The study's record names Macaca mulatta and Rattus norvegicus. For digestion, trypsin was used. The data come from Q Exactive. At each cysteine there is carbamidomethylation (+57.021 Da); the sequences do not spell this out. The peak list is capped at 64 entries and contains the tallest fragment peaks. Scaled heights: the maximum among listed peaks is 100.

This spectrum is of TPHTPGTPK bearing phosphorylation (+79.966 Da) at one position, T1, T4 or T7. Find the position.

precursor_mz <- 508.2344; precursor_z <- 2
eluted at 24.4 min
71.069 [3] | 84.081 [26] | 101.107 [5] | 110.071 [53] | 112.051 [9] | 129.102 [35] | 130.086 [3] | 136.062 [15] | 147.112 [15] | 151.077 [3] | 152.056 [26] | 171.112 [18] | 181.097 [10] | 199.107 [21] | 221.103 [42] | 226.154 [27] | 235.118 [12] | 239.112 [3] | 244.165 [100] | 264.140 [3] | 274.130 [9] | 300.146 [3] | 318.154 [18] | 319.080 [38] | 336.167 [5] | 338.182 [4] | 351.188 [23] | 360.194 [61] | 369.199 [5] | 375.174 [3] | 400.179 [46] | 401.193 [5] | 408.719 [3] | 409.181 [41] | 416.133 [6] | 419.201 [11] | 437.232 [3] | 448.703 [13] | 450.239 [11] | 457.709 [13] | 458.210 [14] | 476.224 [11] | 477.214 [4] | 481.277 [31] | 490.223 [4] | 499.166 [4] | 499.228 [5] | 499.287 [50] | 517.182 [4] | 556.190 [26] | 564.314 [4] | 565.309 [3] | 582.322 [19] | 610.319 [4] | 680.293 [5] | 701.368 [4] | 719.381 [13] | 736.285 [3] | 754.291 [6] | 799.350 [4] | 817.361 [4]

b2 at 199.107, y7 2+ at 409.181 and y8 2+ at 457.709 can be matched with the modification on T4, but not with it on T1. y5 at 499.287 and b4 at 517.182 will fit T4 but will not fit T7. The site is T4, and the peptide is written TPHT[Phospho]PGTPK.

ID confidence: high
Matched peaks:
84.08: immonium K-NH3
101.11: immonium K
110.07: immonium H
129.10: y1-H2O
130.09: y1-NH3
147.11: y1
171.11: a2
181.10: b2-H2O
199.11: b2
226.15: y2-H2O
235.12: internal PH
244.17: y2
318.15: b3-H2O
319.08: internal HT[Phospho]
336.17: b3
360.19: y7-H3PO4 2+
400.18: y7-H2O 2+
408.72: y8-H3PO4 2+
409.18: y7 2+
416.13: internal PHT[Phospho]
419.20: b4-H3PO4
448.70: y8-H2O 2+
457.71: y8 2+
458.21: y8 2+ isotope
481.28: y5-H2O
499.17: b4-H2O
499.23: precursor-H2O 2+
499.29: y5
517.18: b4
582.32: y6-H3PO4
680.29: y6
719.38: y7-H3PO4
754.29: b7-H2O
799.35: y7-H2O
817.36: y7